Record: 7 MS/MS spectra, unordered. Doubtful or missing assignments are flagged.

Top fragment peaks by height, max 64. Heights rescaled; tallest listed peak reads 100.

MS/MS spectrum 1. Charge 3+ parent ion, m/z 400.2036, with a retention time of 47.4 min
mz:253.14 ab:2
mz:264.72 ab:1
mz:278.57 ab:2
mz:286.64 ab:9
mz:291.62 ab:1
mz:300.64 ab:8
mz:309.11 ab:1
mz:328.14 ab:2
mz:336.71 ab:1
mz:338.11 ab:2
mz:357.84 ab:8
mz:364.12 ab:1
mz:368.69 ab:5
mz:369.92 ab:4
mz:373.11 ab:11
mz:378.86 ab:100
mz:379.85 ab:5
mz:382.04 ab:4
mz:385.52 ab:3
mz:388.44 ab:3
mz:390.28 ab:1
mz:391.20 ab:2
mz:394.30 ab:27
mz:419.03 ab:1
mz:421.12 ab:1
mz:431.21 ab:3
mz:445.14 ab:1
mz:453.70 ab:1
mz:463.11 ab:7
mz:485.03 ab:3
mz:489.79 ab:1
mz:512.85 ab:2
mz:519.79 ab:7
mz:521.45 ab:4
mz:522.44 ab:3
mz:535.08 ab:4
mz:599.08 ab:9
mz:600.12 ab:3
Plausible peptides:
- [+304.2071]-GTHNM[+15.9949]YR (confidence 0.99)
Intensity explained: 25% | Measured neutral mass: 1197.589 Da
Labelled peaks: y(3) = 485.03, y(4) = 599.08, y(5)^2 = 368.69, b(2) = 463.11, b(4)^2 = 357.84, b(5)^2 = 431.21, b(6)^2 = 512.85, precursor-18^3 = 394.30

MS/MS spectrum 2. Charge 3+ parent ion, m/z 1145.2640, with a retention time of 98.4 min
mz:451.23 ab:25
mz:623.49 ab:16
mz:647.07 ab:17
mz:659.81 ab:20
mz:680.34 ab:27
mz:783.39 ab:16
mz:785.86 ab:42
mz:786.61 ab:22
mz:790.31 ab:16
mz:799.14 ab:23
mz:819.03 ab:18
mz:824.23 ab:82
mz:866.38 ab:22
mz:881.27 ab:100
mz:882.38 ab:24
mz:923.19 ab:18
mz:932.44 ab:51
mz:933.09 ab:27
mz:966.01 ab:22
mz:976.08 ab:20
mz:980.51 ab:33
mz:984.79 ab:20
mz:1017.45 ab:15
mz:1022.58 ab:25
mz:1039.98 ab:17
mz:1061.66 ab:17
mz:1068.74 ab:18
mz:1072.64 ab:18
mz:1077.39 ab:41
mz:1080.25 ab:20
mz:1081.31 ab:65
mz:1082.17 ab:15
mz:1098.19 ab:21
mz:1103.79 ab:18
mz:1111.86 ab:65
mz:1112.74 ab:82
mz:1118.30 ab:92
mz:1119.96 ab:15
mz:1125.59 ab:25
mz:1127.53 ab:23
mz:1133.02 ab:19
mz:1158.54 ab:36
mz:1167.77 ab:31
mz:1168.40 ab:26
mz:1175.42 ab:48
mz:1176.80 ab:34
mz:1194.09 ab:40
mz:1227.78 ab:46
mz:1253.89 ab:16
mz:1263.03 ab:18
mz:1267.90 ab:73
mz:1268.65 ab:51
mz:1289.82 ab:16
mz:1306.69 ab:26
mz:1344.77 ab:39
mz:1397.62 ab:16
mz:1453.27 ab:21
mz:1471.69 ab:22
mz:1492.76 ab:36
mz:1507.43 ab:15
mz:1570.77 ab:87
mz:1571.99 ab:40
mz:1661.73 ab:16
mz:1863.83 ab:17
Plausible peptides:
- [+304.2071]-N[+0.9840]GVVDAWAGPAQVPEEGAVTVTVGGSGGDK[+304.2071] (confidence 0.90)
Intensity explained: 52% | Measured neutral mass: 3432.770 Da
Labelled peaks: y(1) = 451.23, y(4) = 680.34, y(6) = 824.23, y(7) = 881.27, y(8) = 980.51, y(17) = 1863.83, y(17)^2 = 932.44, y(22)^2 = 1158.54, y(23)^2 = 1194.09, y(29)^2 = 1507.43, b(5) = 790.31, b(8) = 1118.30, b(9) = 1175.42, b(12) = 1471.69, b(13) = 1570.77, b(13)^2 = 785.86, b(19)^2 = 1077.39, b(20)^2 = 1127.53, b(21)^2 = 1176.80, b(22)^2 = 1227.78, y(20)-18^2 = 1072.64, b(23)-18^2 = 1267.90, y(9) or y(20)^2 = 1081.31, y(7) isotope = 882.38

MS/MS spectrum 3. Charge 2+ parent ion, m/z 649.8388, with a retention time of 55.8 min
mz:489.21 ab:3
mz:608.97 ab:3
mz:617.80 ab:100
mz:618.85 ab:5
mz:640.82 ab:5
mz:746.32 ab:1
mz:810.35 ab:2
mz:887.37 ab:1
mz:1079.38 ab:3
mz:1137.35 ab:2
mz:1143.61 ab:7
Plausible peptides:
- [+304.2071]-TM[+15.9949]QELNSR (confidence 0.75)
Measured neutral mass: 1297.663 Da
Labelled peaks: y(4) = 489.21, y(6) = 746.32, b(4) = 810.35, precursor-18^2 = 640.82

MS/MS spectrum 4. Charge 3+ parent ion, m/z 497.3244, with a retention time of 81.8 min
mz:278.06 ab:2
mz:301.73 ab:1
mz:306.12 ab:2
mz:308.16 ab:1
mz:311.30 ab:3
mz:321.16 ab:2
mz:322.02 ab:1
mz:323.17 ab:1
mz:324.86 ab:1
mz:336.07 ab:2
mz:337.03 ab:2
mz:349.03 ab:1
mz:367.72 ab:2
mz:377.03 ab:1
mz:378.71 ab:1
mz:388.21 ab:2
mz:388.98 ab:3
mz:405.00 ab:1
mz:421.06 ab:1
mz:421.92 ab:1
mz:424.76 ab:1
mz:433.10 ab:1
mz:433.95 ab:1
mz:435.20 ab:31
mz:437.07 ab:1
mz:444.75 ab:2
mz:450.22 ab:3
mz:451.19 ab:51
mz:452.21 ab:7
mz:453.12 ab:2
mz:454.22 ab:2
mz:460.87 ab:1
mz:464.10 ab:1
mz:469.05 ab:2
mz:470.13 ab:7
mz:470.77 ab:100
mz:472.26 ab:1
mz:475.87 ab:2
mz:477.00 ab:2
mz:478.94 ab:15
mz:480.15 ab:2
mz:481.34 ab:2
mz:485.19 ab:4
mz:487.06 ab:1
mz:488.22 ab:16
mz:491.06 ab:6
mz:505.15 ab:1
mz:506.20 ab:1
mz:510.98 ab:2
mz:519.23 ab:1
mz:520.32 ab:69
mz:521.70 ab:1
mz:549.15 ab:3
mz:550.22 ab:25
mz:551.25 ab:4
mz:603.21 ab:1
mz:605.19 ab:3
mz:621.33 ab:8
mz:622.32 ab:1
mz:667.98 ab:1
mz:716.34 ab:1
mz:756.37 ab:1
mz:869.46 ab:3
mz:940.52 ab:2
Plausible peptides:
- [+304.2071]-SLPPGLAVK[+304.2071] (confidence 0.99)
Intensity explained: 75% | Measured neutral mass: 1488.951 Da
Labelled peaks: y(1) = 451.19, y(2) = 550.22, y(3) = 621.33, y(3)^2 = 311.30, b(6) = 869.46, b(6)^2 = 435.20, b(7)^2 = 470.77, b(8)^2 = 520.32, b(2)-17 = 488.22, y(1) isotope = 452.21, y(2) isotope = 551.25, y(3) isotope = 622.32

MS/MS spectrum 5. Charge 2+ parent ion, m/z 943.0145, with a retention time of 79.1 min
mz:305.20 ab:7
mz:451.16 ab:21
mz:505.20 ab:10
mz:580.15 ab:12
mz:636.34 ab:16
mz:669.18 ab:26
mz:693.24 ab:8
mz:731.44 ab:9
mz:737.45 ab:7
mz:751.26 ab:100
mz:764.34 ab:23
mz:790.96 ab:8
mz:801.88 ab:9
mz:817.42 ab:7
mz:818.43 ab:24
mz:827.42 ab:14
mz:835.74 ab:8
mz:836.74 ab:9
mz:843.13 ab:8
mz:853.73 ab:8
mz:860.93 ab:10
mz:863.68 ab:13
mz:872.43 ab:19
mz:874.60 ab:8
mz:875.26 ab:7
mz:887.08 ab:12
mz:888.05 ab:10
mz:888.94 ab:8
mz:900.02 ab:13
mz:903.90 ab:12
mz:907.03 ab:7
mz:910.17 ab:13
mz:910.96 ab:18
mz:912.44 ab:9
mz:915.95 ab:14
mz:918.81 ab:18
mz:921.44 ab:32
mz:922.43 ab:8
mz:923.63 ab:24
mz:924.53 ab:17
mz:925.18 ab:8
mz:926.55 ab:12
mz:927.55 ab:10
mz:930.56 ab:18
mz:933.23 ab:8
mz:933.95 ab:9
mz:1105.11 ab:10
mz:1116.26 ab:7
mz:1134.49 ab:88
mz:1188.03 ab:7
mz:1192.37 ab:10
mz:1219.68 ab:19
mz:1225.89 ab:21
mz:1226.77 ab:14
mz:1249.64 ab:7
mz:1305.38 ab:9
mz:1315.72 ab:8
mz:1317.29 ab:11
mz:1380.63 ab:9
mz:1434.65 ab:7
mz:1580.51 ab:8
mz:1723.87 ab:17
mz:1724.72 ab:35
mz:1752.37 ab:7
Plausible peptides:
- [+304.2071]-AEMDPTTAALEK[+304.2071] (confidence 0.99)
Intensity explained: 36% | Measured neutral mass: 1884.014 Da
Labelled peaks: y(1) = 451.16, y(2) = 580.15, y(3) = 693.24, y(4) = 764.34, y(8) = 1134.49, y(9) = 1249.64, y(10) = 1380.63, b(2) = 505.20, b(3) = 636.34, b(4) = 751.26, b(9) = 1192.37, b(11) = 1434.65, y(5)-18 = 817.42, y(5)-17 = 818.43, precursor-18^2 = 933.95

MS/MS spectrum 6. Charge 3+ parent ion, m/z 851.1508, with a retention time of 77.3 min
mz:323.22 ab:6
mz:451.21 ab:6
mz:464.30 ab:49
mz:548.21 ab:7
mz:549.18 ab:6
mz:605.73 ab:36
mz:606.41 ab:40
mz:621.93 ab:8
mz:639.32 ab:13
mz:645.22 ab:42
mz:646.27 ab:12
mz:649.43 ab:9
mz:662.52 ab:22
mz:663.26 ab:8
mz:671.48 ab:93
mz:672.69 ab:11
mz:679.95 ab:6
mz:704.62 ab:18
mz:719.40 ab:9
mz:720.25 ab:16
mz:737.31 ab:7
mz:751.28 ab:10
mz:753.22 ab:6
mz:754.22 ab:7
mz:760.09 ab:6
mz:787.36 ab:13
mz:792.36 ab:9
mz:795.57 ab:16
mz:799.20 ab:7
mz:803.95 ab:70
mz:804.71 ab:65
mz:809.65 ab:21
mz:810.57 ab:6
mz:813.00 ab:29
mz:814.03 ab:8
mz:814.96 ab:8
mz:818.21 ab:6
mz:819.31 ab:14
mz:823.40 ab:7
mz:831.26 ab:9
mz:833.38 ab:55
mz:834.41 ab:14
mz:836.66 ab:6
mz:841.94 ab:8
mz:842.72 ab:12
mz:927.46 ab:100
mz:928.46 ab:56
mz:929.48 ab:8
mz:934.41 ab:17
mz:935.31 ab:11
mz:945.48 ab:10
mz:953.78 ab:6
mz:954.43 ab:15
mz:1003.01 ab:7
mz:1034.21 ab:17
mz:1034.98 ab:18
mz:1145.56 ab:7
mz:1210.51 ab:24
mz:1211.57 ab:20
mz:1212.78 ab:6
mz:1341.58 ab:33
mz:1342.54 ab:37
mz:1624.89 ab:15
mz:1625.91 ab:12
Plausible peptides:
- [+304.2071]-ATATSPTPNPVPSVPANPPK[+304.2071] (confidence 0.90)
Intensity explained: 64% | Measured neutral mass: 2550.431 Da
Labelled peaks: y(1) = 451.21, y(3) = 645.22, y(3)^2 = 323.22, y(6) = 927.46, y(6)^2 = 464.30, y(9) = 1210.51, y(9)^2 = 605.73, y(13)^2 = 809.65, b(4) = 649.43, b(6) = 833.38, b(7) = 934.41, b(9) = 1145.56, b(10)^2 = 621.93, b(11) = 1341.58, b(11)^2 = 671.48, b(12)^2 = 720.25, b(14) = 1624.89, b(14)^2 = 813.00, b(17)^2 = 954.43, b(11)-18^2 = 662.52, b(13)-18^2 = 754.22, b(14)-18^2 = 803.95, y(3) isotope = 646.27, b(6) isotope = 834.41, y(6) isotope = 928.46, b(7) isotope = 935.31, y(9) isotope = 1211.57, b(14) isotope = 1625.91

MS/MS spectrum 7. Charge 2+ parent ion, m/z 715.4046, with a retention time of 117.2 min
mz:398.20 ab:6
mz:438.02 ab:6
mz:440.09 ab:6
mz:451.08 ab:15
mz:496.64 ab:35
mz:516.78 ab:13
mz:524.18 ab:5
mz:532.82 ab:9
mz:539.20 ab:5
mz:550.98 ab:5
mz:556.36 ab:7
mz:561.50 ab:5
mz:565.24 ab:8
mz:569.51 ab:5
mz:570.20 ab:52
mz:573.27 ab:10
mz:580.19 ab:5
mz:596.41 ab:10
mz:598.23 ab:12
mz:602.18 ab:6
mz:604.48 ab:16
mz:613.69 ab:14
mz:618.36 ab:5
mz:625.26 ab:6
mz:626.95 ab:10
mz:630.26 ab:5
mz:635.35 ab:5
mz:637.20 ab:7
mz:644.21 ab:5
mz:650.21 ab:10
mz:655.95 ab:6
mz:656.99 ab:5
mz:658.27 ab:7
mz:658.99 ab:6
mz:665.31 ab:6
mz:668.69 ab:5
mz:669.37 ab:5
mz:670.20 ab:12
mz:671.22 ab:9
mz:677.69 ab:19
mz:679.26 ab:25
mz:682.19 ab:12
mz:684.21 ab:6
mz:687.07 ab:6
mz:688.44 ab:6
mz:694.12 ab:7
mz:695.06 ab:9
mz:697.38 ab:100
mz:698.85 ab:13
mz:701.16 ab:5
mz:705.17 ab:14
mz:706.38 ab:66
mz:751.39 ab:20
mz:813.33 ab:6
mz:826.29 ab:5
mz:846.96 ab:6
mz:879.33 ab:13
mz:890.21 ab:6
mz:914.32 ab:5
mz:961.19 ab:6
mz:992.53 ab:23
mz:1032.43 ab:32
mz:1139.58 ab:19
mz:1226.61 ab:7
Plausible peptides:
- [+304.2071]-SVLFQIFSQG (confidence 0.99)
Intensity explained: 25% | Measured neutral mass: 1428.795 Da
Labelled peaks: y(4) = 438.02, y(6) = 679.26, y(7) = 826.29, b(3) = 604.48, b(4) = 751.39, b(5) = 879.33, b(6) = 992.53, b(7) = 1139.58, b(8) = 1226.61, precursor-18^2 = 706.38

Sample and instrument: Sample organism: Homo sapiens. Anti-FLAG M2 immunoprecipitation from THP-1 lysates, on-bead LysC/trypsin digestion, TMTpro 16-plex labelling, high-pH reversed-phase fractionation into superfractions; nanoAcquity UPLC, 50 cm EasySpray column, Orbitrap Fusion Lumos SPS-MS3. Experimental condition: strain: THP-1; material: cells, anti-FLAG immunoprecipitate; treatment: anti-FLAG pull-down; mixed bait: parental, FLAG-KANSL2, FLAG-KANSL3, FLAG-KAT8. The proteins were cleaved with trypsin. These are CID spectra acquired on Orbitrap Fusion Lumos. Fragment tolerance: 0.5 m/z.